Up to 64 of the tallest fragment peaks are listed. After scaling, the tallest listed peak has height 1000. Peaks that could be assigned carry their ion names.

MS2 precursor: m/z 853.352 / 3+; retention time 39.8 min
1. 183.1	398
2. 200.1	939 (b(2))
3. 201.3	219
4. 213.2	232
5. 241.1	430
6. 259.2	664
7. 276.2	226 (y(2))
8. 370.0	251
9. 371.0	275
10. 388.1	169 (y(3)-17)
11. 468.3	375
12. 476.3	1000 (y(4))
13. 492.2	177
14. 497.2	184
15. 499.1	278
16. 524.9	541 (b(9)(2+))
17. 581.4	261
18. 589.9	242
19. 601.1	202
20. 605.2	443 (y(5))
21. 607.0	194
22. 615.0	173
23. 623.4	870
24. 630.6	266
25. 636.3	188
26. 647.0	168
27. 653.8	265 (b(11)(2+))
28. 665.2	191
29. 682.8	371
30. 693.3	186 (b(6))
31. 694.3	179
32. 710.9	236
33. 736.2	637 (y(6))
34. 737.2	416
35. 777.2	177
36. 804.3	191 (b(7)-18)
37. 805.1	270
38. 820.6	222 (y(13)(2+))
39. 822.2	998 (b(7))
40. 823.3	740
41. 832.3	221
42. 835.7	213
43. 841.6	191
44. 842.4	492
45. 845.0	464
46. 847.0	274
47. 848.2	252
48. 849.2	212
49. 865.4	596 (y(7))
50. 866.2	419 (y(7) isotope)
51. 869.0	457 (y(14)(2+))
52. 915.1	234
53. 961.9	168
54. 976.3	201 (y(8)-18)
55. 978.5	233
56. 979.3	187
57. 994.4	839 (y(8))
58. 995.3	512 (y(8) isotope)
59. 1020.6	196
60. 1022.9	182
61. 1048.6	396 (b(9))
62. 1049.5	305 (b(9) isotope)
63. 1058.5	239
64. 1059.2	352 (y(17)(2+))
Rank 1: AQLENHEPEEEEEEEMEAEEK (very strong)
PTMs: none
Cleavages seen: 13 of 20
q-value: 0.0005
Protein match: RNA polymerase II-associated factor 1 homolog (Paf1, Q8K2T8)
Taxon: Mus musculus
Measured neutral mass: 2557.034 Da

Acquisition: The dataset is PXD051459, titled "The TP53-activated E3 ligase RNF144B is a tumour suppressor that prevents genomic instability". The sample analysed here came from Mus musculus. Conditions of this sample: material: oncogene-expressing (E1A, HRas G12V) mouse embryonic fibroblasts; genotype: control shRNA (Renilla); medium: DMEM with 10% FBS. The peptides come from proteins digested with trypsin. Which instrument and fragmentation? Orbitrap Eclipse and HCD. Fragment masses are of low resolution, good to about 0.5 m/z.